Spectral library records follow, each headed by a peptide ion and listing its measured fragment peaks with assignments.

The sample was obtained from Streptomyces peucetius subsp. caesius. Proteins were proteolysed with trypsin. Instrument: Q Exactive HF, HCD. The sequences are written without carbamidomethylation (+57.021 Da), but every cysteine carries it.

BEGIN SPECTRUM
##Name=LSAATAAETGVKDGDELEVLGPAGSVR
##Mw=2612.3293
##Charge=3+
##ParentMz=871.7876
Peak: 183.113 / 12 [b2-H2O+]
Peak: 197.129 / 6
Peak: 201.124 / 30 [b2+]
Peak: 215.138 / 5 [EL-CO internal]
Peak: 219.149 / 8
Peak: 226.119 / 8 [GPA internal]
Peak: 230.113 / 6 [SAA internal]
Peak: 235.143 / 5
Peak: 242.113 / 5
Peak: 242.150 / 7
Peak: 243.134 / 6 [EL internal]
Peak: 254.150 / 15 [b3-H2O+]
Peak: 272.162 / 6 [b3+]
Peak: 275.171 / 5
Peak: 293.669 / 4 [y6++]
Peak: 297.155 / 4
Peak: 303.171 / 6
Peak: 313.151 / 8 [PAGS internal]
Peak: 343.198 / 6 [b4+]
Peak: 348.192 / 24
Peak: 366.177 / 5
Peak: 374.250 / 6
Peak: 384.189 / 7
Peak: 402.247 / 5
Peak: 418.242 / 7 [y4+]
Peak: 426.233 / 5 [b5-H2O+]
Peak: 455.223 / 5
Peak: 489.274 / 4 [y5+]
Peak: 497.275 / 6 [b6-H2O+]
Peak: 510.264 / 5
Peak: 524.282 / 5
Peak: 568.310 / 5 [b7-H2O+]
Peak: 569.306 / 4 [y6-NH3+]
Peak: 586.331 / 49 [y6+]
Peak: 626.319 / 6 [y7-NH3+]
Peak: 643.353 / 100 [y7+]
Peak: 648.319 / 10
Peak: 658.302 / 7
Peak: 669.328 / 5
Peak: 725.382 / 5
Peak: 752.862 / 8
Peak: 756.438 / 49 [y8+]
Peak: 787.346 / 8
Peak: 800.457 / 5
Peak: 814.425 / 5
Peak: 853.419 / 7
Peak: 855.511 / 20 [y9+]
Peak: 873.464 / 12
Peak: 886.414 / 5
Peak: 927.517 / 5
Peak: 984.552 / 16 [y10+]
Peak: 990.016 / 4
Peak: 1004.505 / 6
Peak: 1005.495 / 5 [b21-H2O++]
Peak: 1044.484 / 9
Peak: 1050.530 / 6
Peak: 1085.546 / 5 [y22++]
Peak: 1198.571 / 5
Peak: 1226.661 / 5 [y12+]
Peak: 1244.564 / 5
Peak: 1294.639 / 12
Peak: 1295.631 / 31
Peak: 1398.709 / 4 [y14+]
Peak: 1513.724 / 5 [y15+]
END SPECTRUM
Match probability: 0.99

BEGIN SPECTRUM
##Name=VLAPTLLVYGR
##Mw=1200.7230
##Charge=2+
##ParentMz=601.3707
Peak: 84.045 / 5
Peak: 86.097 / 100 [imm. L/I]
Peak: 102.056 / 5
Peak: 110.023 / 3
Peak: 110.072 / 3
Peak: 119.082 / 7
Peak: 120.081 / 6
Peak: 129.066 / 6
Peak: 141.102 / 7 [AP-CO internal]
Peak: 143.119 / 11
Peak: 158.092 / 5 [y1-NH3+]
Peak: 159.077 / 4
Peak: 169.097 / 7 [AP internal]
Peak: 171.113 / 40 [PT-CO internal]
Peak: 175.119 / 18 [y1+]
Peak: 181.097 / 14 [PT-H2O internal]
Peak: 185.129 / 3 [LA internal]
Peak: 185.165 / 60 [a2+]
Peak: 186.087 / 4
Peak: 187.072 / 12
Peak: 187.144 / 5 [TL-CO internal]
Peak: 195.425 / 3
Peak: 197.128 / 7 [TL-H2O internal]
Peak: 199.108 / 11 [PT internal]
Peak: 213.160 / 65 [b2+]
Peak: 215.139 / 6 [TL internal]
Peak: 220.509 / 3
Peak: 227.176 / 4 [LL internal]
Peak: 232.140 / 4 [y2+]
Peak: 237.417 / 3
Peak: 243.135 / 9
Peak: 244.095 / 4
Peak: 258.110 / 5
Peak: 270.142 / 4
Peak: 284.141 / 4
Peak: 284.197 / 12 [b3+]
Peak: 286.141 / 5
Peak: 294.181 / 8 [PTL-H2O internal]
Peak: 297.457 / 3
Peak: 301.506 / 14
Peak: 312.192 / 7 [PTL internal]
Peak: 315.129 / 4
Peak: 389.250 / 4
Peak: 395.205 / 14 [y3+]
Peak: 434.238 / 4
Peak: 442.275 / 13
Peak: 459.774 / 10 [y8++]
Peak: 494.273 / 25 [y4+]
Peak: 577.276 / 3
Peak: 579.337 / 24
Peak: 606.549 / 3
Peak: 607.358 / 27 [y5+]
Peak: 691.363 / 5
Peak: 694.361 / 7
Peak: 695.376 / 4
Peak: 720.439 / 27 [y6+]
Peak: 787.411 / 16
Peak: 788.412 / 28
Peak: 804.464 / 8 [y7-NH3+]
Peak: 805.477 / 4
Peak: 807.437 / 9
Peak: 821.491 / 20 [y7+]
Peak: 918.542 / 58 [y8+]
Peak: 989.582 / 25 [y9+]
END SPECTRUM
Match probability: 0.99

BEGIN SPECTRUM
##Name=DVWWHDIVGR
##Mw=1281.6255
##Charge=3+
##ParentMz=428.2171
Peak: 98.984 / 5
Peak: 101.071 / 2
Peak: 110.072 / 27 [imm. H]
Peak: 112.087 / 2 [imm. R-NH3]
Peak: 113.071 / 2
Peak: 116.071 / 2
Peak: 117.057 / 2
Peak: 120.081 / 8
Peak: 127.087 / 19
Peak: 128.071 / 2
Peak: 129.103 / 4
Peak: 130.065 / 19
Peak: 132.081 / 5
Peak: 141.103 / 3
Peak: 142.087 / 20
Peak: 156.081 / 3
Peak: 157.134 / 2
Peak: 158.092 / 5 [y1-NH3+]
Peak: 159.092 / 47 [imm. W]
Peak: 167.055 / 3
Peak: 169.076 / 3
Peak: 169.097 / 10
Peak: 170.060 / 10
Peak: 170.081 / 3
Peak: 175.120 / 9 [y1+]
Peak: 181.107 / 2
Peak: 187.093 / 3
Peak: 187.108 / 100 [a2+]
Peak: 195.087 / 2
Peak: 197.092 / 2 [b2-H2O+]
Peak: 201.123 / 3 [DI-CO internal]
Peak: 208.954 / 3
Peak: 214.098 / 23
Peak: 224.120 / 2
Peak: 229.119 / 3 [DI internal]
Peak: 232.141 / 8 [y2+]
Peak: 253.094 / 8 [HD internal]
Peak: 296.142 / 2
Peak: 301.507 / 6
Peak: 307.121 / 2
Peak: 324.144 / 6 [WH internal]
Peak: 328.146 / 3
Peak: 331.210 / 14 [y3+]
Peak: 345.172 / 6 [WW-CO internal]
Peak: 348.694 / 38 [y6++]
Peak: 356.139 / 2
Peak: 359.029 / 13
Peak: 366.177 / 3 [HDI internal]
Peak: 373.165 / 3 [WW internal]
Peak: 433.219 / 13 [y7-NH3++]
Peak: 439.168 / 2
Peak: 441.735 / 8 [y7++]
Peak: 444.293 / 26 [y4+]
Peak: 461.729 / 3
Peak: 510.227 / 4 [WWH internal]
Peak: 526.260 / 2 [b8++]
Peak: 559.223 / 2
Peak: 559.321 / 37 [y5+]
Peak: 679.360 / 2 [y6-NH3+]
Peak: 696.379 / 37 [y6+]
Peak: 882.455 / 7 [y7+]
Peak: 922.450 / 3
Peak: 924.277 / 2
END SPECTRUM
Match probability: 0.99

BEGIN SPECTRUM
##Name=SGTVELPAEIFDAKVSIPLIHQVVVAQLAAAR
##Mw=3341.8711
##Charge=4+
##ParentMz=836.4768
Peak: 229.120 / 31 [VE internal]
Peak: 243.134 / 12 [EL internal]
Peak: 246.109 / 62 [b3+]
Peak: 266.124 / 18 [HQ internal]
Peak: 298.140 / 80 [PAE internal]
Peak: 299.173 / 58 [VAQ internal]
Peak: 301.528 / 11
Peak: 312.157 / 21 [TVE-H2O internal]
Peak: 317.188 / 14 [y3+]
Peak: 327.167 / 50 [b4-H2O+]
Peak: 330.165 / 13 [TVE internal]
Peak: 339.130 / 12
Peak: 345.179 / 16 [b4+]
Peak: 383.233 / 17
Peak: 411.226 / 42 [ELPA internal]
Peak: 438.198 / 13
Peak: 456.210 / 47 [b5-H2O+]
Peak: 470.223 / 11
Peak: 474.218 / 21 [b5+]
Peak: 541.292 / 11
Peak: 558.300 / 15
Peak: 569.294 / 31 [b6-H2O+]
Peak: 587.302 / 12 [b6+]
Peak: 589.344 / 12 [PLIHQ internal]
Peak: 612.336 / 13 [y6-NH3+]
Peak: 614.351 / 15
Peak: 629.374 / 25 [y6+]
Peak: 631.869 / 42 [y12++]
Peak: 673.315 / 23 [PAEIFD internal]
Peak: 700.407 / 57 [y7+]
Peak: 744.354 / 14
Peak: 779.951 / 11
Peak: 793.485 / 45 [y15++]
Peak: 799.479 / 56 [y8+]
Peak: 805.419 / 11
Peak: 816.454 / 13
Peak: 880.487 / 19
Peak: 893.555 / 14 [y17++]
Peak: 898.548 / 97 [y9+]
Peak: 913.855 / 12
Peak: 919.538 / 51 [y26+++]
Peak: 930.031 / 15
Peak: 930.521 / 13
Peak: 943.070 / 16 [y18++]
Peak: 971.527 / 16
Peak: 997.615 / 100 [y10+]
Peak: 999.637 / 14
Peak: 1007.126 / 16 [y19++]
Peak: 1042.619 / 13 [y20++]
Peak: 1043.143 / 16
Peak: 1100.144 / 12 [y21++]
Peak: 1100.668 / 18
Peak: 1101.149 / 15
Peak: 1125.675 / 88 [y11+]
Peak: 1128.659 / 11
Peak: 1153.618 / 13
Peak: 1171.625 / 16
Peak: 1173.692 / 25 [y22++]
Peak: 1174.671 / 19
Peak: 1262.736 / 58 [y12+]
Peak: 1264.721 / 14
Peak: 1494.846 / 11
Peak: 1495.844 / 11
Peak: 1585.956 / 58 [y15+]
END SPECTRUM
Match probability: 0.99

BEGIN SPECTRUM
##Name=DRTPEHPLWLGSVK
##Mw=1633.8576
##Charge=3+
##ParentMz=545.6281
Peak: 120.081 / 28
Peak: 129.103 / 46 [y1-H2O+]
Peak: 130.065 / 12
Peak: 130.087 / 42 [y1-NH3+]
Peak: 136.076 / 40
Peak: 141.102 / 13
Peak: 147.113 / 47 [y1+]
Peak: 155.081 / 24
Peak: 158.092 / 14
Peak: 159.092 / 36 [imm. W]
Peak: 159.113 / 12
Peak: 167.081 / 12
Peak: 169.097 / 14
Peak: 175.119 / 63
Peak: 183.149 / 59
Peak: 185.091 / 18
Peak: 185.165 / 17
Peak: 187.107 / 14 [y4-NH3++]
Peak: 187.144 / 14
Peak: 201.123 / 13
Peak: 211.145 / 25
Peak: 213.159 / 13
Peak: 215.138 / 12
Peak: 217.137 / 13
Peak: 272.174 / 15
Peak: 300.170 / 12
Peak: 303.177 / 16
Peak: 354.674 / 16
Peak: 357.188 / 17
Peak: 368.673 / 51 [b6++]
Peak: 390.237 / 24 [y4+]
Peak: 397.225 / 19 [PLW internal]
Peak: 417.197 / 13 [b7++]
Peak: 450.269 / 13 [y8++]
Peak: 459.746 / 31
Peak: 473.742 / 31 [b8++]
Peak: 503.322 / 20 [y5+]
Peak: 547.282 / 43
Peak: 552.781 / 14
Peak: 566.778 / 21 [b9++]
Peak: 571.278 / 20
Peak: 589.275 / 15
Peak: 599.279 / 100 [b5+]
Peak: 632.320 / 17
Peak: 659.321 / 12
Peak: 660.319 / 26
Peak: 681.408 / 36
Peak: 686.339 / 12 [b12-H2O++]
Peak: 689.402 / 57 [y6+]
Peak: 706.313 / 26
Peak: 708.340 / 32 [a6+]
Peak: 736.336 / 94 [b6+]
Peak: 748.892 / 16
Peak: 749.363 / 13
Peak: 761.356 / 40
Peak: 777.350 / 38
Peak: 802.483 / 27 [y7+]
Peak: 846.453 / 16
Peak: 867.510 / 19
Peak: 868.495 / 14
Peak: 877.482 / 14
Peak: 899.539 / 27 [y8+]
Peak: 900.527 / 14
Peak: 965.555 / 15
END SPECTRUM
Match probability: 0.99

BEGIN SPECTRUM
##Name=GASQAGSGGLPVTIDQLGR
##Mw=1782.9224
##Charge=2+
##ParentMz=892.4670
Peak: 129.066 / 9 [b2+]
Peak: 129.102 / 5
Peak: 136.076 / 9
Peak: 143.118 / 5
Peak: 158.093 / 4 [y1-NH3+]
Peak: 167.093 / 8
Peak: 169.097 / 6
Peak: 175.119 / 16 [y1+]
Peak: 198.086 / 10 [b3-H2O+]
Peak: 200.103 / 5 [QA internal]
Peak: 215.114 / 7 [y2-NH3+]
Peak: 216.098 / 26 [b3+]
Peak: 226.119 / 6
Peak: 232.140 / 7 [y2+]
Peak: 233.125 / 4
Peak: 257.124 / 4 [QAG internal]
Peak: 258.145 / 4
Peak: 262.150 / 4
Peak: 269.125 / 6 [ASQ-H2O internal]
Peak: 287.136 / 8 [ASQ internal]
Peak: 288.205 / 4
Peak: 301.512 / 10
Peak: 304.163 / 5
Peak: 313.149 / 4
Peak: 326.145 / 10 [b4-H2O+]
Peak: 344.155 / 5 [b4+]
Peak: 345.224 / 6 [y3+]
Peak: 358.173 / 6 [ASQA internal]
Peak: 380.156 / 6
Peak: 398.168 / 7 [b5-NH3+]
Peak: 415.189 / 4 [b5+]
Peak: 441.174 / 5
Peak: 455.273 / 4 [y4-H2O+]
Peak: 456.258 / 5 [y4-NH3+]
Peak: 473.283 / 26 [y4+]
Peak: 527.211 / 4
Peak: 530.253 / 6
Peak: 588.314 / 16 [y5+]
Peak: 595.297 / 4
Peak: 692.357 / 4
Peak: 701.398 / 5 [y6+]
Peak: 749.390 / 6
Peak: 768.362 / 7 [b10-H2O+]
Peak: 786.373 / 4 [b10+]
Peak: 802.442 / 16 [y7+]
Peak: 862.485 / 5
Peak: 903.449 / 4
Peak: 919.463 / 5
Peak: 998.564 / 100 [y9+]
Peak: 1000.557 / 12
Peak: 1051.537 / 5
Peak: 1111.640 / 5 [y10+]
Peak: 1149.559 / 5
Peak: 1168.681 / 15 [y11+]
Peak: 1169.667 / 9
Peak: 1225.691 / 27 [y12+]
Peak: 1227.687 / 5
Peak: 1267.562 / 5
Peak: 1286.638 / 7
Peak: 1312.714 / 17 [y13+]
Peak: 1369.748 / 36 [y14+]
Peak: 1440.783 / 18 [y15+]
Peak: 1442.766 / 5
Peak: 1591.780 / 5 [b18-H2O+]
END SPECTRUM
Match probability: 0.99